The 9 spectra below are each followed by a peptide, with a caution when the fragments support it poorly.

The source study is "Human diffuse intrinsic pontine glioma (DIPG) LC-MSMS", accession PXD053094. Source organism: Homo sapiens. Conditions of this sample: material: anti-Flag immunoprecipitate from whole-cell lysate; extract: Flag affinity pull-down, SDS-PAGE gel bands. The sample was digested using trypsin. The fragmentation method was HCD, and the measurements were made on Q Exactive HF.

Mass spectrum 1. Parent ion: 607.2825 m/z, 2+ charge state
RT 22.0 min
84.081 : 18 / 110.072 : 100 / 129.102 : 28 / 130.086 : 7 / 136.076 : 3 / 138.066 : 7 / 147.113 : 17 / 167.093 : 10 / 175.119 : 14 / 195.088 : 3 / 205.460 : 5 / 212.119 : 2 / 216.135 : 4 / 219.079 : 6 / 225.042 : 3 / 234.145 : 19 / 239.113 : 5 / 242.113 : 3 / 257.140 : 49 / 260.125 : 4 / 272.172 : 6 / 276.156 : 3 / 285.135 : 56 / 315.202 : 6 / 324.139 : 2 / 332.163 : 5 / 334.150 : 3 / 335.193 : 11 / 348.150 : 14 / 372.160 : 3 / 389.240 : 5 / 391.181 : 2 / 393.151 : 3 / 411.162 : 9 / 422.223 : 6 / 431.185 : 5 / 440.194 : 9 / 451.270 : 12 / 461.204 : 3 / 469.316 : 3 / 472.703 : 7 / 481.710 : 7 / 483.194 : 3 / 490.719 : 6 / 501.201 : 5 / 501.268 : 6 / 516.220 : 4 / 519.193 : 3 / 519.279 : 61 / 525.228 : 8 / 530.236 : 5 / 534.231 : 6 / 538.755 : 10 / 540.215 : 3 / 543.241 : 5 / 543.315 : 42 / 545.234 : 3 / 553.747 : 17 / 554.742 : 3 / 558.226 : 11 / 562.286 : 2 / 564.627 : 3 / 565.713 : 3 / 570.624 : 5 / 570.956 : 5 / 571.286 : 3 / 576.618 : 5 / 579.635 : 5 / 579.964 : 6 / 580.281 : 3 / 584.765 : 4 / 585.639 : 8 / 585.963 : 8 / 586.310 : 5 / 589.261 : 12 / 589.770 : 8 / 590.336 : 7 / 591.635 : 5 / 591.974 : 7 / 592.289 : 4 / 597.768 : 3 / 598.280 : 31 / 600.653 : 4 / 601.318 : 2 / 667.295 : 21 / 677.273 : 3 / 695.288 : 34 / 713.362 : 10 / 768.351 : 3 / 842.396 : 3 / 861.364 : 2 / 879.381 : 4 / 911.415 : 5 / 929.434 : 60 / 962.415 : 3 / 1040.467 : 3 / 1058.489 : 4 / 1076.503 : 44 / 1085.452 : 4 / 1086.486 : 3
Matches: unknown

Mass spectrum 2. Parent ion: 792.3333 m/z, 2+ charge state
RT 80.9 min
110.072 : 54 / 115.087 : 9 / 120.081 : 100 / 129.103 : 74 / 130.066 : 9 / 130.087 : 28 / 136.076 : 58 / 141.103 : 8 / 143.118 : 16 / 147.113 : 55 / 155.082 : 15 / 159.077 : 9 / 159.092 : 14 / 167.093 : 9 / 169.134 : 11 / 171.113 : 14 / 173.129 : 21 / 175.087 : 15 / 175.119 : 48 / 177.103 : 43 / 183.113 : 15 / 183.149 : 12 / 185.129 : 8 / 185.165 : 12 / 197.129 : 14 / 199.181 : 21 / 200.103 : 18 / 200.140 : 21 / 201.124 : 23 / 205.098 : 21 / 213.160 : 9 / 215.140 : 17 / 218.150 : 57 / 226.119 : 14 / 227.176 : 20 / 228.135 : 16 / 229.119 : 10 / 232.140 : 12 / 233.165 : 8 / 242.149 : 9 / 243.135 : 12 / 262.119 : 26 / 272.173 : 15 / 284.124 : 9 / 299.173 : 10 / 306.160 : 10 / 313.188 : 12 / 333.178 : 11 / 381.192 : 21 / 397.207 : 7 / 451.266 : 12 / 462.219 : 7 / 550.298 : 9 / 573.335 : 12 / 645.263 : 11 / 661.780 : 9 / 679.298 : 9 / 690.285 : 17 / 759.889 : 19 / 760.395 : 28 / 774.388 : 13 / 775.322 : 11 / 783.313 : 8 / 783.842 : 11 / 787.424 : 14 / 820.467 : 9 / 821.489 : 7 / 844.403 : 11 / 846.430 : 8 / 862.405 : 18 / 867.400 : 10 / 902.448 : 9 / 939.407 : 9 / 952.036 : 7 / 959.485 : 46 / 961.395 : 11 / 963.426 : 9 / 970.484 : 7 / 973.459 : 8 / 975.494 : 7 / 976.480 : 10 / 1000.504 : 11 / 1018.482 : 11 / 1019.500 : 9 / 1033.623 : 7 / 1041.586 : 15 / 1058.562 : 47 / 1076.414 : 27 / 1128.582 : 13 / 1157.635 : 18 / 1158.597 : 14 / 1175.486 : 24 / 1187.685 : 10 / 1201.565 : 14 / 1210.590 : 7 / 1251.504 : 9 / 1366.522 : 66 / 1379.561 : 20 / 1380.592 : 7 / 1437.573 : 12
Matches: {"GFGFVDFNSEEDAK plus a sodium ion in place of a proton (+21.982 Da), site not determined": "good, 90%"}
Peak identities:
120.081  F immonium
129.103  y1-H2O
130.087  y1-NH3
147.113  y1
177.103  a2
200.140  y2-H2O
201.124  y2-NH3
205.098  b2
218.150  y2
262.119  b3
333.178  y3
462.219  y4
645.263  b6
661.780  y11++
690.285  y12++
939.407  y8
1076.414  y9
1175.486  y10
1251.504  b11
1366.522  b12
1379.561  y12
1437.573  b13

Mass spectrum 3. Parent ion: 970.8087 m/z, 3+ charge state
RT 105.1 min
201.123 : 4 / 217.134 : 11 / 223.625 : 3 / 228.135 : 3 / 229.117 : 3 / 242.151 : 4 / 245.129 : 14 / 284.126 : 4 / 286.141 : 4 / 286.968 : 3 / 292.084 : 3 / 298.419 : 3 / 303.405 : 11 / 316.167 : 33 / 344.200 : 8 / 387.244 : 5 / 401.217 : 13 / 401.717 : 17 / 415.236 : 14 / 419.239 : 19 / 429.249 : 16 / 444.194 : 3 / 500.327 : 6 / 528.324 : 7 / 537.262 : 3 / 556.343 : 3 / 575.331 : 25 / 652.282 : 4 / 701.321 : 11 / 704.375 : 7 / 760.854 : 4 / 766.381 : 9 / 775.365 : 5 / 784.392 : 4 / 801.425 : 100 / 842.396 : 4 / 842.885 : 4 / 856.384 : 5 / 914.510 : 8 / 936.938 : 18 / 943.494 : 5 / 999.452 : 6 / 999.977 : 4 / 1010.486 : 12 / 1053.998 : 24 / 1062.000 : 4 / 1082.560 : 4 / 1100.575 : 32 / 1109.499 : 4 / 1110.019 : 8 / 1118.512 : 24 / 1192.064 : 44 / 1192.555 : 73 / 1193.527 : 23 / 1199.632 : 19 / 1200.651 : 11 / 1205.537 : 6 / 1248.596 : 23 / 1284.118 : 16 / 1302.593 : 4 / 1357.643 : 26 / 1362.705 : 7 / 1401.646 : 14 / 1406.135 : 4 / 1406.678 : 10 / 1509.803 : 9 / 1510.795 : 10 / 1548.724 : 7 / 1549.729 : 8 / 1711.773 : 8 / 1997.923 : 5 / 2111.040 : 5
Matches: {"VPFALFESFPEDFYVEGLPEGVPFR with a sodium ion in place of a proton (+21.982 Da) (unlocalised)": "good, 90%"}
Peak identities:
201.123  int. VE-CO
217.134  int. PF-CO
229.117  int. VE
245.129  int. PF
284.126  int. PEG
286.141  int. VEG
316.167  int. PFA
344.200  b3
401.217  y7++
415.236  b4
419.239  y3
429.249  int. PFAL
500.327  a5
528.324  b5
575.331  y5
704.375  y6
784.392  y7-NH3
801.425  y7
914.510  y8
936.938  y16++
1010.486  y17++
1053.998  y18++
1082.560  y10-H2O
1100.575  y10
1109.499  y19-H2O++
1110.019  y19-NH3++
1118.512  y19++
1192.064  y20++
1199.632  y11
1248.596  y21++
1284.118  y22++
1357.643  y23++
1362.705  y12
1401.646  b12
1509.803  y13
1510.795  y13 M+1
1548.724  b13
1549.729  b13 M+1
1711.773  b14

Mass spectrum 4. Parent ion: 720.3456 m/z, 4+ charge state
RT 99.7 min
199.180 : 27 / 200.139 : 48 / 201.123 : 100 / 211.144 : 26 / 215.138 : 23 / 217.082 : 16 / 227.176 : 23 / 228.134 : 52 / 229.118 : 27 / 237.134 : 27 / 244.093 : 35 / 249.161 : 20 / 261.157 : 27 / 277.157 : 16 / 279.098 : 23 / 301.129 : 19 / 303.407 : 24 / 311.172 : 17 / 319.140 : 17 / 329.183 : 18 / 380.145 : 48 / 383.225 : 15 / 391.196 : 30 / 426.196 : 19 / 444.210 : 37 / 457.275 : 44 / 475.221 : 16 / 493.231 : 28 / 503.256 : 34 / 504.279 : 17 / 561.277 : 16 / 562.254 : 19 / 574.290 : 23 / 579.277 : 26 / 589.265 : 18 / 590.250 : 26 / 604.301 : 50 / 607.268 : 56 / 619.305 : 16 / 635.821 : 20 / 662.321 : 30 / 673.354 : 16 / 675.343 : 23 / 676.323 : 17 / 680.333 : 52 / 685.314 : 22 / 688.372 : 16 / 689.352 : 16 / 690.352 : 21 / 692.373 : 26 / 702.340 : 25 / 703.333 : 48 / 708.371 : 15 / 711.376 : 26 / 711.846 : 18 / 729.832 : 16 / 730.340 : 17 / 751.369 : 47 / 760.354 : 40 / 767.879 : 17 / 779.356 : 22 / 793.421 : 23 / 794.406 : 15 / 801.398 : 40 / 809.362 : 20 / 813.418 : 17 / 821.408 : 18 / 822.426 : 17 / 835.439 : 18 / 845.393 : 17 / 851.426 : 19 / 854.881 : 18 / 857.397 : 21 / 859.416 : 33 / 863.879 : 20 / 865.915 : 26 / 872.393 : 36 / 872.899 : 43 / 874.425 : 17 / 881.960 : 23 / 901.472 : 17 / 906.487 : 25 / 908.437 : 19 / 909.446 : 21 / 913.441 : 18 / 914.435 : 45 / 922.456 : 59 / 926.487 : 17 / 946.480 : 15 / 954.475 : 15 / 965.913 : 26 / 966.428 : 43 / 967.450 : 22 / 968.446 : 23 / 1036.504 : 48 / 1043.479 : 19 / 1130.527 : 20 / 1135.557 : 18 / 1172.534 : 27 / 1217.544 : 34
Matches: {"VHNESILDQVWNIFSEASNSEPVNK + a sodium ion in place of a proton (+21.982 Da) (site open)": "good, 90%"}
Peak identities:
237.134  b2
261.157  y2
457.275  y4
662.321  b6-H2O
673.354  y6
680.333  b6
779.356  y14++
793.421  b7
857.397  y8-NH3
863.879  y15-NH3++
872.393  y15++
872.899  y15++ M+1
874.425  y8
908.437  b8
909.446  b8 M+1
967.450  b16++
1036.504  b9
1043.479  y18++
1135.557  b10

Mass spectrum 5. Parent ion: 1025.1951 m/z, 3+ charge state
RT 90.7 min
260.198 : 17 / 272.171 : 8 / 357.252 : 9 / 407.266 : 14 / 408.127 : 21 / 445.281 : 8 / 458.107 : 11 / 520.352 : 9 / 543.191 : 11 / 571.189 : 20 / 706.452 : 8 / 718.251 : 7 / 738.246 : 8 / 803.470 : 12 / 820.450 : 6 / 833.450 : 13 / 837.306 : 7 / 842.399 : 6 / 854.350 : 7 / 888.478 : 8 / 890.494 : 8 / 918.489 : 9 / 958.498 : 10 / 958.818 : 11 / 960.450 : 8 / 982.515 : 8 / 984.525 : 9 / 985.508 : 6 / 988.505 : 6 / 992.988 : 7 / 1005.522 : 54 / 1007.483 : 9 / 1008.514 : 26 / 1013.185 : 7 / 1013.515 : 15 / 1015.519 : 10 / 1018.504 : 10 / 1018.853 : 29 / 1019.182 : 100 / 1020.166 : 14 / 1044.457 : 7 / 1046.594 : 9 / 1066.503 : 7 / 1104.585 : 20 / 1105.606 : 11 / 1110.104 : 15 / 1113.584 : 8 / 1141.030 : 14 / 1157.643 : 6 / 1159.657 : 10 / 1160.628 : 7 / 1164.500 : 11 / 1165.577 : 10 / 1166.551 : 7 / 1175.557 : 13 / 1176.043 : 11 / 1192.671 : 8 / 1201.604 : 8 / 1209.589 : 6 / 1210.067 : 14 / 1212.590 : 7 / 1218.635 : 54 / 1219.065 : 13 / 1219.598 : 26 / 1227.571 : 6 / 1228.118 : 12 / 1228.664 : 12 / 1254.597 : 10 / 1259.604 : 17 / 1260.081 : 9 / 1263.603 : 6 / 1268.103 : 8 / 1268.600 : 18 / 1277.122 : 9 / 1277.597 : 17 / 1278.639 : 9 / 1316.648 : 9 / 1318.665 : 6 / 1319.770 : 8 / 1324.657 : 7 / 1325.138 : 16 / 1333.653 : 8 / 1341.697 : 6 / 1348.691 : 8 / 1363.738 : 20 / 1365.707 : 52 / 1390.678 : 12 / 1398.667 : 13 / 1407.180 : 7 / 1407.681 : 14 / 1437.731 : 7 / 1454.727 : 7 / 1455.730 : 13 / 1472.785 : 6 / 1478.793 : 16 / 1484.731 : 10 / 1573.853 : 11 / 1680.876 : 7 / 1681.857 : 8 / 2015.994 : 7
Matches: {"QAC(+71.04)EDHVQAQILPFREDSLDSVLFLK at M+1": "good, 90%"}
Peak identities:
260.198  y2
407.266  y3
520.352  y4
706.452  y6
738.246  b6-NH3
803.470  y7-H2O
833.450  y14++
837.306  b7-NH3
854.350  b7
958.498  y24+++
960.450  b16-NH3++
1018.853  parent-H2O+++
1019.182  parent-NH3+++
1110.104  y19++
1159.657  y20++
1175.557  b20-NH3++
1219.065  b21-NH3++
1227.571  b21++
1268.103  b22-H2O++
1268.600  b22-NH3++
1277.122  b22++
1324.657  b23-H2O++
1325.138  b23-NH3++
1333.653  b23++
1341.697  y23-NH3++
1398.667  b24-NH3++
1407.180  b24++
1407.681  b12
1454.727  b25-H2O++

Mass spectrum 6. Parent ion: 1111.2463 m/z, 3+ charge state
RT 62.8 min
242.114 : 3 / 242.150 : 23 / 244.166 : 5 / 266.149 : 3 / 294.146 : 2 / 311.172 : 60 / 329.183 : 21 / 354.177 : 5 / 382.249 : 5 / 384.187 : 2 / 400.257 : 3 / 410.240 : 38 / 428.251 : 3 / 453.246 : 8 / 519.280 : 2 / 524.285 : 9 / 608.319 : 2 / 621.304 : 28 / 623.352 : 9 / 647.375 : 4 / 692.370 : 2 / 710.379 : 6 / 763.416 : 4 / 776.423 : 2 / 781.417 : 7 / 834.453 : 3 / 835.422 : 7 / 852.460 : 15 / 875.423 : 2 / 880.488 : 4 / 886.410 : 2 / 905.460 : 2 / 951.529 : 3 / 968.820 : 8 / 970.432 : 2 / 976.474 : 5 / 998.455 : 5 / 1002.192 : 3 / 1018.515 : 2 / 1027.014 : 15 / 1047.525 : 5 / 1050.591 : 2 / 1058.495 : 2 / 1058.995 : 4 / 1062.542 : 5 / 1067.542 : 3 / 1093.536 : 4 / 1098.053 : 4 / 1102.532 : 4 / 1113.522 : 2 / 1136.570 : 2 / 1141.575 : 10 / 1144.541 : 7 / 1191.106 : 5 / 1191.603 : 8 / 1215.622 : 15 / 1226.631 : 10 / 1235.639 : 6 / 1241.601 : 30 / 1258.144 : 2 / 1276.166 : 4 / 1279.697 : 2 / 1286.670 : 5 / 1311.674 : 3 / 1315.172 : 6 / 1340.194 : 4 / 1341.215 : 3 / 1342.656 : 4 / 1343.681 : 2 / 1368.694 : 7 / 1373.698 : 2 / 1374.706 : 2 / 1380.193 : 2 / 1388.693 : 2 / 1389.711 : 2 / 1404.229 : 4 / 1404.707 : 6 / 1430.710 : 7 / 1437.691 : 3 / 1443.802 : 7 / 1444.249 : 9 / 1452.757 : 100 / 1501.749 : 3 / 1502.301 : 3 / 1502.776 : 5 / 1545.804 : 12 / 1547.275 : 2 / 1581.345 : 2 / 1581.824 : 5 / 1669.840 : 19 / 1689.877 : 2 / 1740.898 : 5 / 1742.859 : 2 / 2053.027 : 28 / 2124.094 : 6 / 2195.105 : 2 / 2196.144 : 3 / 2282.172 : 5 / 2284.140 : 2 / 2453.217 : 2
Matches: {"(+57.02)-LASVPAGGAVAVSAAPGSAAPAAGSAPAAAEEKKDEK": "tentative, 60%"}
Peak identities:
242.114  int. PGS
242.150  b2
311.172  b3-H2O
329.183  b3
354.177  int. PAGGA
384.187  int. PGSAA
400.257  a4
410.240  b4-H2O
428.251  b4
453.246  int. PAGGAV
519.280  y4
608.319  y11++
647.375  y5
692.370  b8-H2O
710.379  b8
763.416  b9-H2O
776.423  y6
781.417  b9
835.422  y17++
880.488  b10
905.460  y7
951.529  b11
1018.515  y22-NH3++
1027.014  y22++
1047.525  y9
1050.591  b12
1062.542  y23++
1098.053  y24++
1141.575  y25++
1191.106  y26++
1191.603  y26++ M+1
1215.622  y11
1226.631  y27++
1276.166  y28++
1279.697  b15
1286.670  y12
1311.674  y29++
1340.194  y30++
1368.694  y31++
1373.698  y13
1374.706  y13 M+1
1404.229  y32++
1430.710  y14
1444.249  y33-NH3++
1452.757  y33++
1501.749  y15
1502.301  y34++
1502.776  b18-H2O
1545.804  y35++
1669.840  y17
1740.898  y18
2053.027  y22
2124.094  y23
2195.105  y24
2196.144  b27-H2O

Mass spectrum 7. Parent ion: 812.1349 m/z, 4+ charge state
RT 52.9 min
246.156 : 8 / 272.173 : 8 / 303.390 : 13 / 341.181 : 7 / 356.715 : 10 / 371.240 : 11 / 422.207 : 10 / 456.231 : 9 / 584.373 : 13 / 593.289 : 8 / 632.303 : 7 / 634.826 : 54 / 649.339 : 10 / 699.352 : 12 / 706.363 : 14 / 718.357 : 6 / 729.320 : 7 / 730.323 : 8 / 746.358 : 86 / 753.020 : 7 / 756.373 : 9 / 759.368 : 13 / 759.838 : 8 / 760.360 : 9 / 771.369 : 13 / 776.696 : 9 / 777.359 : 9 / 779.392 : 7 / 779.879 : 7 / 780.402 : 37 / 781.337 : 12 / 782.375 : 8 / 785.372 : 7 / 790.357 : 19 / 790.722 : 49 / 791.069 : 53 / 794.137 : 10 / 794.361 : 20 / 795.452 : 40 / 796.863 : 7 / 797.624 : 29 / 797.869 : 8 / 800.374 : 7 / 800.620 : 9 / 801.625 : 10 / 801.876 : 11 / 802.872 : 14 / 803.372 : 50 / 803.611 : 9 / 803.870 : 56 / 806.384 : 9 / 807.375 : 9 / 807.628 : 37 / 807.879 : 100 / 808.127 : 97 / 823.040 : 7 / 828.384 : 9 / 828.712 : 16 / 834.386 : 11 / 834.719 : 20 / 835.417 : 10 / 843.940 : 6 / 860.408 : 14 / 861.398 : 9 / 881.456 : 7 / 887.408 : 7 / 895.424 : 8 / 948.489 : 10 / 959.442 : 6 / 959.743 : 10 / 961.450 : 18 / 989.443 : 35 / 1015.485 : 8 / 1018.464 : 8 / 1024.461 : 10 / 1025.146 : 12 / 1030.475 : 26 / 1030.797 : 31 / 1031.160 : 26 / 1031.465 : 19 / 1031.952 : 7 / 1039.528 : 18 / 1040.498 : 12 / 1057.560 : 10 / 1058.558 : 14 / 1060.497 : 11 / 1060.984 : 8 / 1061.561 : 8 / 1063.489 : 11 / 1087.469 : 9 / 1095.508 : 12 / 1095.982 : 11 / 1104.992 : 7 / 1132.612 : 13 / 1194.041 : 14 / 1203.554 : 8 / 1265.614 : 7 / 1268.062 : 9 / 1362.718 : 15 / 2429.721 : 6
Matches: {"RPQYSNPPVQGEVMEGADNQGAGEQGRPVR with a sodium ion in place of a proton (+21.982 Da) (unlocalised)": "tentative, 40%"}
Peak identities:
356.715  y6++
371.240  y3
422.207  b7++
584.373  y5
632.303  b5
634.826  y12++
729.320  b6-NH3
746.358  b6
756.373  y15++
794.361  b14-H2O++
803.372  b14++
803.870  b14++ M+1
807.628  parent-H2O++++
807.879  parent-NH3++++
808.127  parent-NH3++++ M+1
881.456  y8-NH3
887.408  b16-H2O++
989.443  b18++
1024.461  b29+++
1030.475  y29+++
1031.465  y20-NH3++
1039.528  b9
1194.041  b23-H2O++

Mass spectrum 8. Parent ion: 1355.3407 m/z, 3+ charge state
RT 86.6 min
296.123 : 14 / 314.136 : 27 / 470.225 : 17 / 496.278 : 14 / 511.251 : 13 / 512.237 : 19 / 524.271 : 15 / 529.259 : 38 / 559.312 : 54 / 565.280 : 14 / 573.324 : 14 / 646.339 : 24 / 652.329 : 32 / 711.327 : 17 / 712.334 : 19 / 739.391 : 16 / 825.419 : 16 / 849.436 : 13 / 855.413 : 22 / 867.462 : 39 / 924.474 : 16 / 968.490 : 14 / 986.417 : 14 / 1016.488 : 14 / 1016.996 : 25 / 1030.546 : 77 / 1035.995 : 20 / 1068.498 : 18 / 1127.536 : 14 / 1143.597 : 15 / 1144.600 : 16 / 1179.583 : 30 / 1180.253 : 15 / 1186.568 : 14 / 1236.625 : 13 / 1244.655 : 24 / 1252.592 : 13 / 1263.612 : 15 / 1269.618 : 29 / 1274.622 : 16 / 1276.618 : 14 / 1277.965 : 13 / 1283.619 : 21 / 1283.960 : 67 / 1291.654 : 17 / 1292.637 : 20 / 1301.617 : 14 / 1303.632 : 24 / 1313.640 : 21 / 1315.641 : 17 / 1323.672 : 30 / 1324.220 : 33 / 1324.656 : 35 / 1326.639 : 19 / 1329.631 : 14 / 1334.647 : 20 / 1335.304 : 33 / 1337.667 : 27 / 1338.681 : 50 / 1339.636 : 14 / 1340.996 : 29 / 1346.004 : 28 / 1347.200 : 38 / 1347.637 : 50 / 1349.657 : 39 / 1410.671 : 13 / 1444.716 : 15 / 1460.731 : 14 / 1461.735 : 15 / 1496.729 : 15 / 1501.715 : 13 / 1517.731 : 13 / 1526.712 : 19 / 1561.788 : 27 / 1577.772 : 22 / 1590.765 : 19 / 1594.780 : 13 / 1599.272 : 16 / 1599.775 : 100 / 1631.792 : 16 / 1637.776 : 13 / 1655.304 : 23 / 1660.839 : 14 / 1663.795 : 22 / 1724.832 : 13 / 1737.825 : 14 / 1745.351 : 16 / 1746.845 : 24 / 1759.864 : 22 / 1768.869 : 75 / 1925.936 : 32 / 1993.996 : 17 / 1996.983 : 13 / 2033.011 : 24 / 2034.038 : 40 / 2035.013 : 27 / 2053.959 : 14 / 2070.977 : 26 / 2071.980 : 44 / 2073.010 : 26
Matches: unidentified

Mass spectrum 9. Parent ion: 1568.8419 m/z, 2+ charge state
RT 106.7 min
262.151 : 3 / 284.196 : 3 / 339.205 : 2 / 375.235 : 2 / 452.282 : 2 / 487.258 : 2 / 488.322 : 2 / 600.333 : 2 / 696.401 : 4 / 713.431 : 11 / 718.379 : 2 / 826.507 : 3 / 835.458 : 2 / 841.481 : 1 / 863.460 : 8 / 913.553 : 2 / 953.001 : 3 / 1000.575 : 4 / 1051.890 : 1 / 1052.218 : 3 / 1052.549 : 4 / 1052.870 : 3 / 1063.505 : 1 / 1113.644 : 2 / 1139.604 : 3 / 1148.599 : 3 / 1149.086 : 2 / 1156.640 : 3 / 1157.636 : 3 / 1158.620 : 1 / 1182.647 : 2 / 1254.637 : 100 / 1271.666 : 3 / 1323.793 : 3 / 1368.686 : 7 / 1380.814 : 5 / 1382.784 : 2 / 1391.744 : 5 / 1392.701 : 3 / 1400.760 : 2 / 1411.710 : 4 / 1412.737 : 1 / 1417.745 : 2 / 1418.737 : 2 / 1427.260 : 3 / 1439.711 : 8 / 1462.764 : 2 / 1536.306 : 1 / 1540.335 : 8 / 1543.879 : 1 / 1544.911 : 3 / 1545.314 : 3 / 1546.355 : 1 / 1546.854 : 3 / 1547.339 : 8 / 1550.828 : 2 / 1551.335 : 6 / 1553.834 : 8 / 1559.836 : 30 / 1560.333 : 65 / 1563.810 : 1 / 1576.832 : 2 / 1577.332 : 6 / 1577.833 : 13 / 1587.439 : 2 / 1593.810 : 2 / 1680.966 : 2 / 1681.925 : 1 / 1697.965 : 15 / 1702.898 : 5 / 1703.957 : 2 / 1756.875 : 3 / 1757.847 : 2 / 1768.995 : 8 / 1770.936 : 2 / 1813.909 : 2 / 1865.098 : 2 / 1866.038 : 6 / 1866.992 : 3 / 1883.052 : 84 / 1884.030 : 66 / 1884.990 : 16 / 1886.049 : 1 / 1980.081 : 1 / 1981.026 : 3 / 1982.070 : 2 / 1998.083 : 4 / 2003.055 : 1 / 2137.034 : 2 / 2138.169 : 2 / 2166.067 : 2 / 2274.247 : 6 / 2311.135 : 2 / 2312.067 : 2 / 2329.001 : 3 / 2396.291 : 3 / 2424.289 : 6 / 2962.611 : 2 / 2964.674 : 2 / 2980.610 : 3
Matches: {"LVAAPLFELYDNAPGYGPIISSLPQLLSR + a sodium ion in place of a proton (+21.982 Da) (site open)": "good, 90%"}
Peak identities:
262.151  y2
284.196  b3
339.205  int. LPQ
375.235  y3
452.282  b5
488.322  y4
696.401  y6-NH3
713.431  y6
826.507  y7
863.460  b8
913.553  y8
1000.575  y9
1113.644  y10
1139.604  b10
1254.637  b11
1323.793  y12
1368.686  b12
1380.814  y13
1391.744  y25++
1418.737  y26-NH3++
1427.260  y26++
1439.711  b13
1462.764  y27++
1543.879  y14
1559.836  parent-H2O++
1560.333  parent-NH3++
1593.810  b15
1697.965  y16
1756.875  b16
1768.995  y17
1813.909  b17
1866.038  y18-NH3
1883.052  y18
1980.081  y19-H2O
1981.026  y19-NH3
1998.083  y19
2274.247  y21
2311.135  b22
2424.289  b23
2962.611  b28